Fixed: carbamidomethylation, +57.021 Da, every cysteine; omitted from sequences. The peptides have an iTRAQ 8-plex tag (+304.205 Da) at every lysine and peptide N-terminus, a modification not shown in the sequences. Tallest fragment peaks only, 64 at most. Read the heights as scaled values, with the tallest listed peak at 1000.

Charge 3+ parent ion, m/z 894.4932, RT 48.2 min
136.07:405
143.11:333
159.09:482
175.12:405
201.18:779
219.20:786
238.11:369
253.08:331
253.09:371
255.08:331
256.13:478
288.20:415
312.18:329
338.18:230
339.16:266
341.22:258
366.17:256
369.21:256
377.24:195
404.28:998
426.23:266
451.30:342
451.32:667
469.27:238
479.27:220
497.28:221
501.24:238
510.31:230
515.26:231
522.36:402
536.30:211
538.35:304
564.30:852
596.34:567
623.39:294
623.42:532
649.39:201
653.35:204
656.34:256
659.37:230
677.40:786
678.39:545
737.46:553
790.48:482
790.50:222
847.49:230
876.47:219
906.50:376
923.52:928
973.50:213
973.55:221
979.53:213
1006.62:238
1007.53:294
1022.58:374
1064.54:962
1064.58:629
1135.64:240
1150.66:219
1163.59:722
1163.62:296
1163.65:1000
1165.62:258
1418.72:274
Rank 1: VCLLGCGVPTGLGAVWNTAK
Probability: 99%
PTMs: only the fixed ones
Elemental formula: C105[13C]14H197N31[15N]2O32S2
Precursor mass error: -2.9 ppm
Share of listed intensity explained: 42%
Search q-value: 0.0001
Precursor neutral mass: 2680.458 Da
Peaks accounted for:
y1 +K	451.32
y2 +A	522.36
y3 +T	623.39
y4 +N	737.46
y5 +W	923.52
y6 +V	1022.58
y8 +GA	1150.66
b1 +V	404.28
b2 +C	564.30
b3 +L	677.40
b4 +L	790.48
b5 +G	847.49
b6 +C	1007.53
b7 +G	1064.54
b8 +V	1163.62
b11 +PTG	1418.72
y5-NH3	906.50
b3-H2O	659.37
a3	649.39
a6	979.53
int(LGAV)	341.22
int(PTGL)	369.21
int(PTGLG)	426.23
int(VWNT)	501.24

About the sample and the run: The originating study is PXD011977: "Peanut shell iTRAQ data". The sample was sourced from Arachis hypogaea. Experimental condition: run type: fraction series; material: shell; extract: high-pH reversed-phase peptide fraction; itraq channels: mixed treatment conditions. Protein cleavage by trypsin. Spectrometer: TripleTOF 5600.